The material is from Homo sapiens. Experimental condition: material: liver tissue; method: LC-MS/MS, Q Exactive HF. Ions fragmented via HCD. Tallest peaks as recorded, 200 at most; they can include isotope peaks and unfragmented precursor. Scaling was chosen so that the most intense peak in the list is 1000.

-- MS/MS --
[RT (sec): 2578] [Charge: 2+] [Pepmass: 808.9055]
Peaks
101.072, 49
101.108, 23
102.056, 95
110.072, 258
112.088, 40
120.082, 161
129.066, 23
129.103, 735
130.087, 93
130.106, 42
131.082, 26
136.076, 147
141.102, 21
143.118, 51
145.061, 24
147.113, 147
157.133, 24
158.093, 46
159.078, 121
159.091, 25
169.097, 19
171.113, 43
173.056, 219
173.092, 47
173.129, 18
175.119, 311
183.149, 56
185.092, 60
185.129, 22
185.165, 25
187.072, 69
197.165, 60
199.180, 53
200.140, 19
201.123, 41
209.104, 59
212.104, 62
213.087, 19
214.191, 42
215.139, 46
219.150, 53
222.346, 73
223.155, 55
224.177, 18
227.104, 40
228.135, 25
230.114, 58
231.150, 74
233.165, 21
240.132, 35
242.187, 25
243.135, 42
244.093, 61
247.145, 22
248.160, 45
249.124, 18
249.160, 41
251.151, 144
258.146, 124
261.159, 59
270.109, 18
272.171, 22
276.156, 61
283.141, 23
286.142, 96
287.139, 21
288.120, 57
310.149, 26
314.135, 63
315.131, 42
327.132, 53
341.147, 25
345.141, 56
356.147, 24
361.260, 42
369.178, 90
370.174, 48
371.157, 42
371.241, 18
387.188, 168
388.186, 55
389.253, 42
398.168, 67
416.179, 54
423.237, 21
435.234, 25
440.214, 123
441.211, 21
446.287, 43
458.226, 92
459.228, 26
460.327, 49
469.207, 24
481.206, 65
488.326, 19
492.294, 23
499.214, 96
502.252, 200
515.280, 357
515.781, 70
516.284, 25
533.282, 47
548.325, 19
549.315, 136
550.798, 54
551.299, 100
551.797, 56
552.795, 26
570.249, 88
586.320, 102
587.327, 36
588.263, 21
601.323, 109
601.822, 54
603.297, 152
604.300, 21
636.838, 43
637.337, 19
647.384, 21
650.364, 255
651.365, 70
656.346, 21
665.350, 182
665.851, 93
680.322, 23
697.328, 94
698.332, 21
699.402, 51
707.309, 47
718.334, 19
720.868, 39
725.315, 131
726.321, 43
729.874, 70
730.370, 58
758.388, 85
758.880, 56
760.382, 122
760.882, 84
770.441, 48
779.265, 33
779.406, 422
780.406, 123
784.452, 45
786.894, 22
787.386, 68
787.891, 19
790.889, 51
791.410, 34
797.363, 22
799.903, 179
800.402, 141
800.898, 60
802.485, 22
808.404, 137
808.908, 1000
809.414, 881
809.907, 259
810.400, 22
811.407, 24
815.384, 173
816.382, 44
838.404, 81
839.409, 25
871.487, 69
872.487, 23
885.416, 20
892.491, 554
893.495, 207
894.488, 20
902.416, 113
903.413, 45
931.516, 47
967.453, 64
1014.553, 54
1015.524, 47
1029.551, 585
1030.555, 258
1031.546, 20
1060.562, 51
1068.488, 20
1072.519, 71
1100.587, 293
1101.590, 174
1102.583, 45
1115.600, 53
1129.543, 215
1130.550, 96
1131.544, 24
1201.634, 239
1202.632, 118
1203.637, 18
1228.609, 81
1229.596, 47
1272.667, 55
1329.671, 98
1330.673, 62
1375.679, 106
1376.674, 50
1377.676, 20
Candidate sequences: {"TGEGATAHLETGGFIR": "confident"}
Mods: none | Calculated mass: 1615.7954 Da | Matched intensity: 57% | Measured neutral mass: 1615.796 Da | Stretches of unproven order: G13-I15
Fragment assignments:
101.072	int GA-CO
102.056	E immonium
110.072	H immonium
112.088	R-NH3 immonium
120.082	F immonium
129.066	int GA
131.082	a2
158.093	y1-NH3
159.078	b2
173.092	int AT
175.119	y1
187.072	int GE
209.104	int AH
212.104	int GAT-H2O
215.139	int LE-CO
223.155	int HL-CO
230.114	int GAT
233.165	int FI-CO
243.135	int LE
244.093	int GEG
251.151	int HL
261.159	int FI
270.109	b3-H2O
288.120	b3
310.149	int TAH
315.131	int GEGA
327.132	b4-H2O
345.141	b4
388.186	a5
398.168	b5-H2O
416.179	b5
423.237	int TAHL
492.294	y4
499.214	b6-H2O
515.280	y9 2+
515.781	y9 2+ isotope
516.284	y9 2+ 2nd isotope
549.315	y5
550.798	y10 2+
570.249	b7-H2O
588.263	b7
601.323	y11 2+
601.822	y11 2+ isotope
636.838	y12 2+
637.337	y12 2+ isotope
650.364	y6
651.365	y6 isotope
656.346	y13-H2O 2+
665.350	y13 2+
665.851	y13 2+ isotope
697.328	a8
698.332	a8 isotope
707.309	b8-H2O
720.868	y14-H2O 2+
725.315	b8
726.321	b8 isotope
729.874	y14 2+
730.370	y14 2+ isotope
758.388	y15 2+
779.406	y7
780.406	y7 isotope
799.903	p-H2O 2+
800.402	p-H2O 2+ isotope
800.898	p-H2O 2+ 2nd isotope
808.908	p 2+
809.414	p 2+ isotope
838.404	b9
839.409	b9 isotope
892.491	y8
893.495	y8 isotope
967.453	b10
1029.551	y9
1030.555	y9 isotope
1068.488	b11
1100.587	y10
1101.590	y10 isotope
1201.634	y11
1202.632	y11 isotope
1203.637	y11 2nd isotope
1272.667	y12